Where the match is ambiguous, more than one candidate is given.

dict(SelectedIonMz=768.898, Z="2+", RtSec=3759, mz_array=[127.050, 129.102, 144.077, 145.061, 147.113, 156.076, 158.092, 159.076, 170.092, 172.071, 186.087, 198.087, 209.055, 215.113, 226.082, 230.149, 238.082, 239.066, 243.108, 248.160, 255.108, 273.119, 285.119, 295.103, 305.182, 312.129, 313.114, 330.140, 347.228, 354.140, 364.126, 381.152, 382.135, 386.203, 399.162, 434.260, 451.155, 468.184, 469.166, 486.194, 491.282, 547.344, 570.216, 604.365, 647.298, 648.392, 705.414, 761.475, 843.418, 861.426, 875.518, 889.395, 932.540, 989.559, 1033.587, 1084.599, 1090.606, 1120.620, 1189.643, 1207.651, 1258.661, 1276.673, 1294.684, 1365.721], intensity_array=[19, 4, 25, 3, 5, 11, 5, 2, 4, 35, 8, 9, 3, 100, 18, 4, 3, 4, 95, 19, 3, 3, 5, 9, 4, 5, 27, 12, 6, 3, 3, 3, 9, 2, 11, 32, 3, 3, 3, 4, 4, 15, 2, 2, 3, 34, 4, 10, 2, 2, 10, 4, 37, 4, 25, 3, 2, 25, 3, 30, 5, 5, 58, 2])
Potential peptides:
* (+57.02)-NASSSTGNITLSVTK | likely
Ions assigned: y1-H2O 129.102, a1 144.077, y1 147.113, int(AS) 159.076, b1 172.071, a2 215.113, b2-NH3 226.082, y2-H2O 230.149, b2 243.108, y2 248.160, int(TGN-H2O) 255.108, int(TGN) 273.119, b3-H2O 312.129, b3-NH3 313.114, b3 330.140, y3 347.228, int(TGNI) 386.203, b4-H2O 399.162, y4 434.260, b5-H2O 486.194, y5 547.344, y6 648.392, y7 761.475, y8 875.518, b9 889.395, y9 932.540, y10 1033.587, y11 1120.620, y12-H2O 1189.643, y12 1207.651, y13-H2O 1276.673, y13 1294.684, y14 1365.721

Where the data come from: The origin of the sample is Triticum aestivum. Wheat mutant RYNO3936 and its wild-type parent Tugela DN were subjected to water deficit stress and re-watering. Leaf proteomes were compared over time (day 0, 7, 14, 21) by iTRAQ LC-MS. Recorded for this sample: material: leaf. Enzymatic digestion was performed using trypsin. The instrument in this experiment was Orbitrap Fusion.